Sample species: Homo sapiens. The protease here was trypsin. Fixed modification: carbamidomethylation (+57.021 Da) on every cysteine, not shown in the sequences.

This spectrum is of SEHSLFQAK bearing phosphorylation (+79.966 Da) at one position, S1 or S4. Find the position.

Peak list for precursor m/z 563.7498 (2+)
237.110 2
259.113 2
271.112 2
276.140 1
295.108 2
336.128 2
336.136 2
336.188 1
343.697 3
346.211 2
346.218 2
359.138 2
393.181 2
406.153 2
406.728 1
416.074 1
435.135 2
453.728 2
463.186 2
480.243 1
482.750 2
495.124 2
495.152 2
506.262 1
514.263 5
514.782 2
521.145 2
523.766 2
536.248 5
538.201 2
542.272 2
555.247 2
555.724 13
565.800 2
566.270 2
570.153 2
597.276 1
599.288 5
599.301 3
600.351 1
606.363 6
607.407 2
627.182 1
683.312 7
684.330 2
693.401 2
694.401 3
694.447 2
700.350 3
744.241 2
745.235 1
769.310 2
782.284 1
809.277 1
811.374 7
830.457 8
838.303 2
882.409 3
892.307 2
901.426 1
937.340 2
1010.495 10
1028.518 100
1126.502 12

S1, not S4, is consistent with y8²⁺ at 480.243, y6 at 693.401 and y7 at 830.457. The modification is placed on S1, which gives S(ph)EHSLFQAK.

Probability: 0.99
Explained peaks: y3 = 346.21, y5 = 606.36, y6 = 693.40, y7 = 830.46, y8²⁺ = 480.24, b4 = 521.15, y7-H2O²⁺ = 406.73, b3-H3PO4 = 336.13, b5-H3PO4 = 536.25, b6-H3PO4 = 683.31, b7-H3PO4 = 811.37, b7-NH3 = 892.31, b8-H3PO4 = 882.41, parent-NH3²⁺ = 555.25, parent = 1126.50